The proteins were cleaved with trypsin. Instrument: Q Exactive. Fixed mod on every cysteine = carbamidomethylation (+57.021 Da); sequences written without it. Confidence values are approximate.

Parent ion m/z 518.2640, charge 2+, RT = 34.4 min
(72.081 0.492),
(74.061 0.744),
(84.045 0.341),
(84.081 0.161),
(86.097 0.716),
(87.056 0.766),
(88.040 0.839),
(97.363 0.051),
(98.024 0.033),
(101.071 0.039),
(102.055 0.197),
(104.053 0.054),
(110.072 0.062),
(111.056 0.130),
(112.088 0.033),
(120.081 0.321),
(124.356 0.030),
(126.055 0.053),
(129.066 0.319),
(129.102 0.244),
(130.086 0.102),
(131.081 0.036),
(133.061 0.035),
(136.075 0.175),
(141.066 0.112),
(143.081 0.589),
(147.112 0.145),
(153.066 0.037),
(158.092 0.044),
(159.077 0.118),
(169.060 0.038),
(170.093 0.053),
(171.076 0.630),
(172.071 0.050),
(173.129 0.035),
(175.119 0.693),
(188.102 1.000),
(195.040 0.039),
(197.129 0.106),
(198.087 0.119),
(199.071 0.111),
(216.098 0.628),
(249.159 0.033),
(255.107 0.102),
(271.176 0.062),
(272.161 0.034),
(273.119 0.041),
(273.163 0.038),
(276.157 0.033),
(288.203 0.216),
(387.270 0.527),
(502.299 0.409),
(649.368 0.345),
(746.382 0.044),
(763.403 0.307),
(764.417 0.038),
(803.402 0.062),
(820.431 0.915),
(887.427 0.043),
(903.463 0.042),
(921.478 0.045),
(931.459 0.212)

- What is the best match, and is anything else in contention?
  NTGNFDVIR, secure

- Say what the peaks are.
  Imm-V (72.081), Imm-T (74.061), Imm-L/I (86.097), a1 (87.056), Imm-D (88.040), Imm-R-NH3 (112.088), Imm-F (120.081), int(TG-CO) (131.081), int(TG-H2O) (141.066), y1-NH3 (158.092), int(TG) (159.077), int(GN) (172.071), y1 (175.119), a2 (188.102), b2-H2O (198.087), b2-NH3 (199.071), b2 (216.098), b3-H2O (255.107), y2-NH3 (271.176), b3 (273.119), y2 (288.203), y3 (387.270), y4 (502.299), y5 (649.368), y6-NH3 (746.382), y6 (763.403), y7-NH3 (803.402), y7 (820.431), y8-H2O (903.463), y8 (921.478)

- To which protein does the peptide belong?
  Periplasmic murein peptide-binding protein MppA (mppA, P77348), residues 425 to 433.

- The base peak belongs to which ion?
  The peak at m/z 188.102 comes from a2, that is, the first 2 residues (NT), charge 1+, minus CO.

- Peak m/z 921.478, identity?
  The signal at m/z 921.478 corresponds to y8, namely the last 8 residues (TGNFDVIR), charge 1+.